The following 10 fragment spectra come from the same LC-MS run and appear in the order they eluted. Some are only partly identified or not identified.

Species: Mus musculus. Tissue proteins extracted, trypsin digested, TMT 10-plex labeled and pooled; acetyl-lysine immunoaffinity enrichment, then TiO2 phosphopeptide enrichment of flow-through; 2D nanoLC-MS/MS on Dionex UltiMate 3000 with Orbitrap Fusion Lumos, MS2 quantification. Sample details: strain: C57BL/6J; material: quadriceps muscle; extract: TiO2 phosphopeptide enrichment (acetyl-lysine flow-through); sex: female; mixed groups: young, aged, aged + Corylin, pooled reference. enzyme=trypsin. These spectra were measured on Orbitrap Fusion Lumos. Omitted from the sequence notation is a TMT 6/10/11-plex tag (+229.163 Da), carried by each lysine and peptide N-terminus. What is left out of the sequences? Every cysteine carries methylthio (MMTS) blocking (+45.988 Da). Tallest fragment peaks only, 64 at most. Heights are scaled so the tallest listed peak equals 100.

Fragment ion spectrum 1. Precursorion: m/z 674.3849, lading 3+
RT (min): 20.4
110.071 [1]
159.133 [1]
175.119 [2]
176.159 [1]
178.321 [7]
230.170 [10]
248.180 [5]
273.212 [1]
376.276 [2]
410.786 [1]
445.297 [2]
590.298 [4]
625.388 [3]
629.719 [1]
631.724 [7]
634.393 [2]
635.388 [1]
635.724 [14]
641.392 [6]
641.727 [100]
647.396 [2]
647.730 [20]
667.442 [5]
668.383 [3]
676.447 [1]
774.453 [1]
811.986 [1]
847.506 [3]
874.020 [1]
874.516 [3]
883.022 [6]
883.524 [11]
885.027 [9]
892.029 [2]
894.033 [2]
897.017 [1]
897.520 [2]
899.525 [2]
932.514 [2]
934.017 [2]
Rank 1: ASSDKSS(ph)KSK - weak; or ASSDKS(ph)SKSK - very weak; or ASSDKSSKS(ph)K - very weak
These differ only in where the modification sits.
Precursor neutral mass: 2020.133 Da
Peak annotations, assuming the first:
110.071 [1] = none
159.133 [1] = none
175.119 [2] = none
176.159 [1] = none
178.321 [7] = none
230.170 [10] = cleaved tag
248.180 [5] = none
273.212 [1] = a1
376.276 [2] = y1
410.786 [1] = y3 2+
445.297 [2] = y2-H2O
590.298 [4] = b4
625.388 [3] = none
629.719 [1] = none
631.724 [7] = none
634.393 [2] = none
635.388 [1] = none
635.724 [14] = none
641.392 [6] = none
641.727 [100] = precursor-H3PO4 3+
647.396 [2] = none
647.730 [20] = none
667.442 [5] = y6-H3PO4 2+
668.383 [3] = precursor-H2O 3+
676.447 [1] = none
774.453 [1] = b9-H3PO4 2+
811.986 [1] = y9-H3PO4 2+
847.506 [3] = none
874.020 [1] = none
874.516 [3] = none
883.022 [6] = none
883.524 [11] = none
885.027 [9] = none
892.029 [2] = none
894.033 [2] = none
897.017 [1] = none
897.520 [2] = none
899.525 [2] = none
932.514 [2] = none
934.017 [2] = none

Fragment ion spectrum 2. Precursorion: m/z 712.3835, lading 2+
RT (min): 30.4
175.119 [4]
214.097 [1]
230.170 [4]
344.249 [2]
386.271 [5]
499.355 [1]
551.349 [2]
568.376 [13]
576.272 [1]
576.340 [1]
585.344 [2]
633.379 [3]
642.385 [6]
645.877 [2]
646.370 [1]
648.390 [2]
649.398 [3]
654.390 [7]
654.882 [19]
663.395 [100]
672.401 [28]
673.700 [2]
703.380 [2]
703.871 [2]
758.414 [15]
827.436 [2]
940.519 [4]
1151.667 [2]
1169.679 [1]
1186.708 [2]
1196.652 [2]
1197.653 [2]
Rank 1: RIS(ph)PASSLQR - strong
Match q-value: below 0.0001
Species: Mus musculus
Precursor neutral mass: 1422.752 Da
Peak annotations:
175.119 [4] = y1
214.097 [1] = none
230.170 [4] = cleaved tag
344.249 [2] = none
386.271 [5] = b1
499.355 [1] = b2
551.349 [2] = none
568.376 [13] = b3-H3PO4
576.272 [1] = none
576.340 [1] = b9-H3PO4 2+
585.344 [2] = none
633.379 [3] = none
642.385 [6] = none
645.877 [2] = none
646.370 [1] = none
648.390 [2] = none
649.398 [3] = none
654.390 [7] = none
654.882 [19] = none
663.395 [100] = precursor-H3PO4 2+
672.401 [28] = none
673.700 [2] = none
703.380 [2] = precursor-H2O 2+
703.871 [2] = precursor-NH3 2+
758.414 [15] = y7
827.436 [2] = y8-H3PO4
940.519 [4] = y9-H3PO4
1151.667 [2] = b9-H3PO4
1169.679 [1] = none
1186.708 [2] = none
1196.652 [2] = none
1197.653 [2] = none

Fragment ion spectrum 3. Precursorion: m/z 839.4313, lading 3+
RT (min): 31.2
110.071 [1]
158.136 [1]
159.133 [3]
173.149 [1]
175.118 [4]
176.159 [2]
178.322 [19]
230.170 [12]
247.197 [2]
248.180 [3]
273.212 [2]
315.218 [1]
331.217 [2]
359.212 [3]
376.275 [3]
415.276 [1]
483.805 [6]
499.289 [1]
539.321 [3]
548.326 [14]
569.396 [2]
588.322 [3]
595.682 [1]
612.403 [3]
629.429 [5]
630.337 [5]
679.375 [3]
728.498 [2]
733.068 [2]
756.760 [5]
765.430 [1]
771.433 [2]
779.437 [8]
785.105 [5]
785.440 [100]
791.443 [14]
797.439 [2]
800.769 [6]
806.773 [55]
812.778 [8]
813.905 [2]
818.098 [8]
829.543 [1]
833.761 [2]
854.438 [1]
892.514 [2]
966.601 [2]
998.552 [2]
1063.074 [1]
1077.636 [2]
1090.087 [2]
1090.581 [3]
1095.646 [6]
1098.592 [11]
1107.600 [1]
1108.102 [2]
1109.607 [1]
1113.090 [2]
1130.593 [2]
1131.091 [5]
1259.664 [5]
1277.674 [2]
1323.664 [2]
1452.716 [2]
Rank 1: EM(ox)EKS(ph)FDEHTVPKR - very strong
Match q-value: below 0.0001
Species: Mus musculus
Precursor neutral mass: 2515.272 Da
Peak annotations:
110.071 [1] = H immonium
158.136 [1] = none
159.133 [3] = none
173.149 [1] = none
175.118 [4] = y1
176.159 [2] = none
178.322 [19] = none
230.170 [12] = cleaved tag
247.197 [2] = none
248.180 [3] = none
273.212 [2] = none
315.218 [1] = y3 2+
331.217 [2] = a1
359.212 [3] = b1
376.275 [3] = none
415.276 [1] = y5 2+
483.805 [6] = y6 2+
499.289 [1] = none
539.321 [3] = y7-H2O 2+
548.326 [14] = y7 2+
569.396 [2] = none
588.322 [3] = none
595.682 [1] = none
612.403 [3] = y3-NH3
629.429 [5] = y3
630.337 [5] = none
679.375 [3] = y9 2+
728.498 [2] = y4
733.068 [2] = none
756.760 [5] = none
765.430 [1] = none
771.433 [2] = none
779.437 [8] = none
785.105 [5] = none
785.440 [100] = none
791.443 [14] = none
797.439 [2] = none
800.769 [6] = none
806.773 [55] = precursor-H3PO4 3+
812.778 [8] = none
813.905 [2] = none
818.098 [8] = precursor-CH4SO 3+
829.543 [1] = y5
833.761 [2] = precursor-NH3 3+
854.438 [1] = none
892.514 [2] = y11-H3PO4 2+
966.601 [2] = y6
998.552 [2] = none
1063.074 [1] = none
1077.636 [2] = y7-H2O
1090.087 [2] = none
1090.581 [3] = none
1095.646 [6] = y7
1098.592 [11] = none
1107.600 [1] = none
1108.102 [2] = none
1109.607 [1] = none
1113.090 [2] = none
1130.593 [2] = none
1131.091 [5] = none
1259.664 [5] = none
1277.674 [2] = none
1323.664 [2] = b7-H3PO4
1452.716 [2] = b8-H3PO4

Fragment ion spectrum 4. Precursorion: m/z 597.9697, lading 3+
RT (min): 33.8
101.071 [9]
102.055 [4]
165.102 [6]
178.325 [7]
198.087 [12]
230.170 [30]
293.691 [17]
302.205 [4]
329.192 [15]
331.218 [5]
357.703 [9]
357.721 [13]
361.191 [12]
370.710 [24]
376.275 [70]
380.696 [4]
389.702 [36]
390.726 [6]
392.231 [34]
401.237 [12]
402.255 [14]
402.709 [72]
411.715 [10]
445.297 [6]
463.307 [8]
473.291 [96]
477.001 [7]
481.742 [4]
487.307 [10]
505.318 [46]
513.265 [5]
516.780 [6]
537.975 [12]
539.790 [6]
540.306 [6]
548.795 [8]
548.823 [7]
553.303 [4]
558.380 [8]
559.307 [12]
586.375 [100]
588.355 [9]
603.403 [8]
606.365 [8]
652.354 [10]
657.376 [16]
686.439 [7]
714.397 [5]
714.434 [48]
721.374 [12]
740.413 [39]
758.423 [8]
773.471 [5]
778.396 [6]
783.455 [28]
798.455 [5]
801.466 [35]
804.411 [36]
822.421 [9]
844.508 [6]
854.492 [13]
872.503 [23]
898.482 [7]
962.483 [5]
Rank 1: TAALQSATS(ph)M(ox)EK - very strong
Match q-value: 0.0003
Species: Mus musculus
Precursor neutral mass: 1790.887 Da
Peak annotations:
101.071 [9] = Q immonium
102.055 [4] = E immonium
165.102 [6] = none
178.325 [7] = none
198.087 [12] = none
230.170 [30] = cleaved tag
293.691 [17] = none
302.205 [4] = none
329.192 [15] = none
331.218 [5] = b1
357.703 [9] = none
357.721 [13] = none
361.191 [12] = y4-H3PO4 2+
370.710 [24] = none
376.275 [70] = y1
380.696 [4] = none
389.702 [36] = none
390.726 [6] = none
392.231 [34] = none
401.237 [12] = none
402.255 [14] = b2
402.709 [72] = none
411.715 [10] = y5-H3PO4 2+
445.297 [6] = a3
463.307 [8] = none
473.291 [96] = b3
477.001 [7] = none
481.742 [4] = none
487.307 [10] = y2-H2O
505.318 [46] = y2
513.265 [5] = none
516.780 [6] = none
537.975 [12] = none
539.790 [6] = none
540.306 [6] = none
548.795 [8] = none
548.823 [7] = none
553.303 [4] = none
558.380 [8] = a4
559.307 [12] = none
586.375 [100] = b4
588.355 [9] = y3-CH4SO
603.403 [8] = none
606.365 [8] = none
652.354 [10] = y3
657.376 [16] = none
686.439 [7] = a5
714.397 [5] = none
714.434 [48] = b5
721.374 [12] = y4-H3PO4
740.413 [39] = none
758.423 [8] = none
773.471 [5] = a6
778.396 [6] = none
783.455 [28] = b6-H2O
798.455 [5] = none
801.466 [35] = b6
804.411 [36] = none
822.421 [9] = y5-H3PO4
844.508 [6] = a7
854.492 [13] = b7-H2O
872.503 [23] = b7
898.482 [7] = none
962.483 [5] = none

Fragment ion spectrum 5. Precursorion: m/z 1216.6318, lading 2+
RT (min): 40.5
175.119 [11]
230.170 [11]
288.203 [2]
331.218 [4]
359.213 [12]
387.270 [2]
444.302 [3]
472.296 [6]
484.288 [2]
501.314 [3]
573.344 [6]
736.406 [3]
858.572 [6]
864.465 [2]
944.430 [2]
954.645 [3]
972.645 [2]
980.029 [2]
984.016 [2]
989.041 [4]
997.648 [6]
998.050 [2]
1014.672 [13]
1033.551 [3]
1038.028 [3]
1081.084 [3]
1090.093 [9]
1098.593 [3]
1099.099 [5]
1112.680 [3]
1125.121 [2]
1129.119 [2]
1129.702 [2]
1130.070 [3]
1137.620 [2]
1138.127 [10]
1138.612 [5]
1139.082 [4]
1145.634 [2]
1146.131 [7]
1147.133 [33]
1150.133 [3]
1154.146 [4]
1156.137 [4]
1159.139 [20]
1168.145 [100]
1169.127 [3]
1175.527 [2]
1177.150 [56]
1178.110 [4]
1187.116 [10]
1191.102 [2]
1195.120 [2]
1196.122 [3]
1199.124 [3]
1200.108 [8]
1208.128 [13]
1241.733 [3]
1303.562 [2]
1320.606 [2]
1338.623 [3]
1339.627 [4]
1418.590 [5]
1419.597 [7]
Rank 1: ELTYQT(ph)EEDRKNVLR - strong
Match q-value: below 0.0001
Precursor neutral mass: 2431.249 Da
Peak annotations:
175.119 [11] = y1
230.170 [11] = cleaved tag
288.203 [2] = y2
331.218 [4] = a1
359.213 [12] = b1
387.270 [2] = y3
444.302 [3] = a2
472.296 [6] = b2
484.288 [2] = y4-NH3
501.314 [3] = y4
573.344 [6] = b3
736.406 [3] = b4
858.572 [6] = y5
864.465 [2] = b5
944.430 [2] = none
954.645 [3] = none
972.645 [2] = none
980.029 [2] = none
984.016 [2] = none
989.041 [4] = none
997.648 [6] = y6-NH3
998.050 [2] = none
1014.672 [13] = y6
1033.551 [3] = none
1038.028 [3] = none
1081.084 [3] = none
1090.093 [9] = none
1098.593 [3] = none
1099.099 [5] = none
1112.680 [3] = y7-NH3
1125.121 [2] = none
1129.119 [2] = none
1129.702 [2] = y7
1130.070 [3] = none
1137.620 [2] = none
1138.127 [10] = none
1138.612 [5] = none
1139.082 [4] = none
1145.634 [2] = none
1146.131 [7] = none
1147.133 [33] = none
1150.133 [3] = none
1154.146 [4] = none
1156.137 [4] = none
1159.139 [20] = none
1168.145 [100] = none
1169.127 [3] = none
1175.527 [2] = none
1177.150 [56] = none
1178.110 [4] = none
1187.116 [10] = none
1191.102 [2] = none
1195.120 [2] = none
1196.122 [3] = none
1199.124 [3] = none
1200.108 [8] = none
1208.128 [13] = precursor-NH3 2+
1241.733 [3] = none
1303.562 [2] = b8
1320.606 [2] = b9-H3PO4
1338.623 [3] = none
1339.627 [4] = none
1418.590 [5] = b9
1419.597 [7] = b9 isotope

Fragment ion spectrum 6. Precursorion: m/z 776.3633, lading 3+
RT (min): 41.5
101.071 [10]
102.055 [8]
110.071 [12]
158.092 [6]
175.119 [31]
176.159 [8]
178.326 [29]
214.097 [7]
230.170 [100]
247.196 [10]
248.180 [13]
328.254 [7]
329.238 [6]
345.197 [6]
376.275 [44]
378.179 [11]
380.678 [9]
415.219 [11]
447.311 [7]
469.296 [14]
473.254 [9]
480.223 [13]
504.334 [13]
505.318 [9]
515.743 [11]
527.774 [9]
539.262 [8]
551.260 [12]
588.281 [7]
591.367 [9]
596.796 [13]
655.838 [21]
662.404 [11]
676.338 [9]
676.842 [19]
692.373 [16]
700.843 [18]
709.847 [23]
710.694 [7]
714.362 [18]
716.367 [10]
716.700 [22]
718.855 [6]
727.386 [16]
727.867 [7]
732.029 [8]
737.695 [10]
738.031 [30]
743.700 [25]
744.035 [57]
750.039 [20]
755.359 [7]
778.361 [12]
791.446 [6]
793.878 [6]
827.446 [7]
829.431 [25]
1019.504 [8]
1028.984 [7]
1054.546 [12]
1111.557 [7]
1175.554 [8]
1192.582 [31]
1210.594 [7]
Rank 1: ENM(ox)ASLQSS(ph)PQHQELFR - moderate; or ENM(ox)ASLQS(ph)SPQHQELFR - very weak
These differ only in where the modification sits.
Species: Mus musculus
Precursor neutral mass: 2326.068 Da
Peak annotations, assuming the first:
101.071 [10] = Q immonium
102.055 [8] = E immonium
110.071 [12] = H immonium
158.092 [6] = y1-NH3
175.119 [31] = y1
176.159 [8] = none
178.326 [29] = none
214.097 [7] = none
230.170 [100] = cleaved tag
247.196 [10] = none
248.180 [13] = none
328.254 [7] = none
329.238 [6] = none
345.197 [6] = none
376.275 [44] = none
378.179 [11] = none
380.678 [9] = none
415.219 [11] = y6 2+
447.311 [7] = none
469.296 [14] = none
473.254 [9] = b2
480.223 [13] = none
504.334 [13] = none
505.318 [9] = none
515.743 [11] = none
527.774 [9] = y8 2+
539.262 [8] = none
551.260 [12] = none
588.281 [7] = none
591.367 [9] = none
596.796 [13] = none
655.838 [21] = none
662.404 [11] = none
676.338 [9] = none
676.842 [19] = none
692.373 [16] = y5
700.843 [18] = none
709.847 [23] = none
710.694 [7] = none
714.362 [18] = b5-CH4SO
716.367 [10] = none
716.700 [22] = none
718.855 [6] = none
727.386 [16] = none
727.867 [7] = none
732.029 [8] = none
737.695 [10] = none
738.031 [30] = none
743.700 [25] = precursor-H3PO4 3+
744.035 [57] = precursor-H3PO4 3+ isotope
750.039 [20] = none
755.359 [7] = none
778.361 [12] = b5
791.446 [6] = none
793.878 [6] = none
827.446 [7] = b6-CH4SO
829.431 [25] = y6
1019.504 [8] = b7
1028.984 [7] = none
1054.546 [12] = y8
1111.557 [7] = none
1175.554 [8] = b9-H3PO4
1192.582 [31] = none
1210.594 [7] = y10-H3PO4

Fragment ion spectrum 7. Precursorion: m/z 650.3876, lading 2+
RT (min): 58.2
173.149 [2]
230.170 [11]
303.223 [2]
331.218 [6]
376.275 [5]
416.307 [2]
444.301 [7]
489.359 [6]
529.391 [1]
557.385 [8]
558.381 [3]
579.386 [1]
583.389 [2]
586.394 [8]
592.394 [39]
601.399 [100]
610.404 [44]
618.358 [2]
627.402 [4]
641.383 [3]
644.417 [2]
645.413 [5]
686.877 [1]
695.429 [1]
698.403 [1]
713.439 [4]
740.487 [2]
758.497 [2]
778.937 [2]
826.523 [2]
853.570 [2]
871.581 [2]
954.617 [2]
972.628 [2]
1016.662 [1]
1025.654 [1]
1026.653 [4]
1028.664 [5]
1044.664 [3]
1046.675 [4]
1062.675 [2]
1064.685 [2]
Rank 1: TLLSS(ph)LK - strong
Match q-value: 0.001
Precursor neutral mass: 1298.761 Da
Peak annotations:
173.149 [2] = none
230.170 [11] = cleaved tag
303.223 [2] = a1
331.218 [6] = b1
376.275 [5] = y1
416.307 [2] = a2
444.301 [7] = b2
489.359 [6] = y2
529.391 [1] = a3
557.385 [8] = b3
558.381 [3] = y3-H3PO4
579.386 [1] = none
583.389 [2] = none
586.394 [8] = none
592.394 [39] = none
601.399 [100] = precursor-H3PO4 2+
610.404 [44] = none
618.358 [2] = none
627.402 [4] = none
641.383 [3] = precursor-H2O 2+
644.417 [2] = b4
645.413 [5] = y4-H3PO4
686.877 [1] = none
695.429 [1] = none
698.403 [1] = none
713.439 [4] = b5-H3PO4
740.487 [2] = none
758.497 [2] = y5-H3PO4
778.937 [2] = none
826.523 [2] = b6-H3PO4
853.570 [2] = none
871.581 [2] = y6-H3PO4
954.617 [2] = none
972.628 [2] = none
1016.662 [1] = none
1025.654 [1] = none
1026.653 [4] = none
1028.664 [5] = none
1044.664 [3] = none
1046.675 [4] = none
1062.675 [2] = none
1064.685 [2] = none

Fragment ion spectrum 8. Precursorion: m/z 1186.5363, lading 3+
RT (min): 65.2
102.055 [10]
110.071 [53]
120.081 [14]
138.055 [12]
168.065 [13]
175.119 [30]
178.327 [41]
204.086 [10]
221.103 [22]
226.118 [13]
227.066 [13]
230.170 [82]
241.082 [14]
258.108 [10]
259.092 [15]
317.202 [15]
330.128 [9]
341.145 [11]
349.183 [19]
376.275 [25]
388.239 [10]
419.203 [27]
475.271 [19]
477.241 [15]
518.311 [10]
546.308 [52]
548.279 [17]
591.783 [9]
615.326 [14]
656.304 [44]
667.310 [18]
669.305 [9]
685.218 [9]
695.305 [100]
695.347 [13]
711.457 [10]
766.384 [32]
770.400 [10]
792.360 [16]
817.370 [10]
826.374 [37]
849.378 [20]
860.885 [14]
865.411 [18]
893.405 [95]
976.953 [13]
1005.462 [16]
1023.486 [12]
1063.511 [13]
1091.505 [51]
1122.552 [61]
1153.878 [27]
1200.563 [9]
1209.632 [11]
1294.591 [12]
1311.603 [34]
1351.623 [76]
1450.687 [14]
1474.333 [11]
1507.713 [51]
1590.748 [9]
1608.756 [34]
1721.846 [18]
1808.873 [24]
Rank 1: SASACPTPTHT(ph)PQDSLTGVGGDVQEAFAQSSR - very strong
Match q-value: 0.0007
Species: Mus musculus
Precursor neutral mass: 3556.587 Da
Peak annotations:
102.055 [10] = E immonium
110.071 [53] = H immonium
120.081 [14] = F immonium
138.055 [12] = none
168.065 [13] = none
175.119 [30] = y1
178.327 [41] = none
204.086 [10] = none
221.103 [22] = none
226.118 [13] = int(PQ)
227.066 [13] = none
230.170 [82] = cleaved tag
241.082 [14] = none
258.108 [10] = int(QE)
259.092 [15] = none
317.202 [15] = b1
330.128 [9] = none
341.145 [11] = int(PQD)
349.183 [19] = y3
376.275 [25] = none
388.239 [10] = b2
419.203 [27] = none
475.271 [19] = b3
477.241 [15] = y4
518.311 [10] = a4
546.308 [52] = b4
548.279 [17] = y5
591.783 [9] = none
615.326 [14] = none
656.304 [44] = b11-H3PO4 2+
667.310 [18] = y13-H2O 2+
669.305 [9] = none
685.218 [9] = none
695.305 [100] = b5
695.347 [13] = y6
711.457 [10] = none
766.384 [32] = y7
770.400 [10] = none
792.360 [16] = b6
817.370 [10] = none
826.374 [37] = b14-H3PO4 2+
849.378 [20] = none
860.885 [14] = none
865.411 [18] = a7
893.405 [95] = b7
976.953 [13] = b17-H3PO4 2+
1005.462 [16] = none
1023.486 [12] = y9
1063.511 [13] = a9
1091.505 [51] = b9
1122.552 [61] = y10
1153.878 [27] = precursor-H3PO4 3+
1200.563 [9] = none
1209.632 [11] = none
1294.591 [12] = y12
1311.603 [34] = b11-H3PO4
1351.623 [76] = y13
1450.687 [14] = y14
1474.333 [11] = none
1507.713 [51] = y15
1590.748 [9] = y16-H2O
1608.756 [34] = y16
1721.846 [18] = y17
1808.873 [24] = y18

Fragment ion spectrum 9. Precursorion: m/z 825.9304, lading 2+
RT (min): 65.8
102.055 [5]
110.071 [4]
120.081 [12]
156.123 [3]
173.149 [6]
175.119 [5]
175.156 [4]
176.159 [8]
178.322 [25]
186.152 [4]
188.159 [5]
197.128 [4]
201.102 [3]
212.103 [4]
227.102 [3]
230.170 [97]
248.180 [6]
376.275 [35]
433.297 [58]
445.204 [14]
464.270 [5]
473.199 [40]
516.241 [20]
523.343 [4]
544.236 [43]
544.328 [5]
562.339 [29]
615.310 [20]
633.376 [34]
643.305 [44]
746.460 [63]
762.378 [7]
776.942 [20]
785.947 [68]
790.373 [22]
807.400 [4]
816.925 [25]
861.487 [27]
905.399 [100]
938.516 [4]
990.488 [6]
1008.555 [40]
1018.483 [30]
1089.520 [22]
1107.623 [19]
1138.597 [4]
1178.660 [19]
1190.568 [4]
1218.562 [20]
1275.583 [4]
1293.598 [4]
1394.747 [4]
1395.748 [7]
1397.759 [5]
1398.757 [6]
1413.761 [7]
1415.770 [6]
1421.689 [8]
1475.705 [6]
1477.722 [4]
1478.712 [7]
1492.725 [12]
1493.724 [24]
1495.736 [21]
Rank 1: Y(ph)AVFDLAEGK - very strong
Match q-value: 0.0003
Species: Mus musculus
Precursor neutral mass: 1649.846 Da
Peak annotations:
102.055 [5] = E immonium
110.071 [4] = none
120.081 [12] = F immonium
156.123 [3] = none
173.149 [6] = none
175.119 [5] = none
175.156 [4] = none
176.159 [8] = none
178.322 [25] = none
186.152 [4] = none
188.159 [5] = none
197.128 [4] = none
201.102 [3] = none
212.103 [4] = none
227.102 [3] = none
230.170 [97] = cleaved tag
248.180 [6] = none
376.275 [35] = y1
433.297 [58] = y2
445.204 [14] = a1
464.270 [5] = none
473.199 [40] = b1
516.241 [20] = a2
523.343 [4] = none
544.236 [43] = b2
544.328 [5] = y3-H2O
562.339 [29] = y3
615.310 [20] = a3
633.376 [34] = y4
643.305 [44] = b3
746.460 [63] = y5
762.378 [7] = a4
776.942 [20] = precursor-H3PO4 2+
785.947 [68] = none
790.373 [22] = b4
807.400 [4] = none
816.925 [25] = precursor-H2O 2+
861.487 [27] = y6
905.399 [100] = b5
938.516 [4] = none
990.488 [6] = a6
1008.555 [40] = y7
1018.483 [30] = b6
1089.520 [22] = b7
1107.623 [19] = y8
1138.597 [4] = none
1178.660 [19] = y9
1190.568 [4] = a8
1218.562 [20] = b8
1275.583 [4] = b9
1293.598 [4] = none
1394.747 [4] = none
1395.748 [7] = none
1397.759 [5] = none
1398.757 [6] = none
1413.761 [7] = none
1415.770 [6] = none
1421.689 [8] = none
1475.705 [6] = none
1477.722 [4] = none
1478.712 [7] = none
1492.725 [12] = none
1493.724 [24] = none
1495.736 [21] = none

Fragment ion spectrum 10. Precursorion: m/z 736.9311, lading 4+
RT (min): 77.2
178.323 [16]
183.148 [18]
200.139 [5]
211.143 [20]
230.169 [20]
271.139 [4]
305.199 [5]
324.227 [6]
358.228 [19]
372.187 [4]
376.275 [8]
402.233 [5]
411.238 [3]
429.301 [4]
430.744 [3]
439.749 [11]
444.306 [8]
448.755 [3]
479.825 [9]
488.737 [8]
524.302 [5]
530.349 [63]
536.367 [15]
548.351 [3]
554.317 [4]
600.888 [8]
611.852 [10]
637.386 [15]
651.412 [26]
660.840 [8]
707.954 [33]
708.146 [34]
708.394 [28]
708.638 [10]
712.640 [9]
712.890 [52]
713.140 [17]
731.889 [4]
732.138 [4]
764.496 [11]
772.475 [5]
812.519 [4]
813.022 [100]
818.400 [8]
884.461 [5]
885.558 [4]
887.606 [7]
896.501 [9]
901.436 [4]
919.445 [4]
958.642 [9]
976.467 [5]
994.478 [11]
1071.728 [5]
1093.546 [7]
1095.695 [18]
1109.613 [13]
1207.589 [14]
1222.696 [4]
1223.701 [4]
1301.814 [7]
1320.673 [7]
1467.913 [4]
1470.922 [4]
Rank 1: QPS(ph)ITTGVNIPIITELAKPGK - very strong
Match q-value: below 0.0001
Species: Mus musculus
Precursor neutral mass: 2943.695 Da
Peak annotations:
178.323 [16] = none
183.148 [18] = int(IP-CO)
200.139 [5] = none
211.143 [20] = int(IP)
230.169 [20] = cleaved tag
271.139 [4] = int(GVN)
305.199 [5] = none
324.227 [6] = int(IPI)
358.228 [19] = b1
372.187 [4] = int(TGVN)
376.275 [8] = y1
402.233 [5] = none
411.238 [3] = none
429.301 [4] = int(AK)
430.744 [3] = none
439.749 [11] = none
444.306 [8] = y4 2+
448.755 [3] = none
479.825 [9] = y5 2+
488.737 [8] = none
524.302 [5] = b3-H3PO4
530.349 [63] = y3
536.367 [15] = y6 2+
548.351 [3] = none
554.317 [4] = int(PIITE)
600.888 [8] = y7 2+
611.852 [10] = none
637.386 [15] = b4-H3PO4
651.412 [26] = y8 2+
660.840 [8] = none
707.954 [33] = y9 2+
708.146 [34] = none
708.394 [28] = none
708.638 [10] = none
712.640 [9] = none
712.890 [52] = none
713.140 [17] = none
731.889 [4] = none
732.138 [4] = none
764.496 [11] = y10 2+
772.475 [5] = none
812.519 [4] = none
813.022 [100] = y11 2+
818.400 [8] = b5-H2O
884.461 [5] = none
885.558 [4] = none
887.606 [7] = y4
896.501 [9] = b7-H3PO4
901.436 [4] = none
919.445 [4] = b6-H2O
958.642 [9] = y5
976.467 [5] = b7-H2O
994.478 [11] = b7
1071.728 [5] = y6
1093.546 [7] = b8
1095.695 [18] = none
1109.613 [13] = b9-H3PO4
1207.589 [14] = b9
1222.696 [4] = b10-H3PO4
1223.701 [4] = b10-H3PO4 isotope
1301.814 [7] = y8
1320.673 [7] = b10
1467.913 [4] = none
1470.922 [4] = none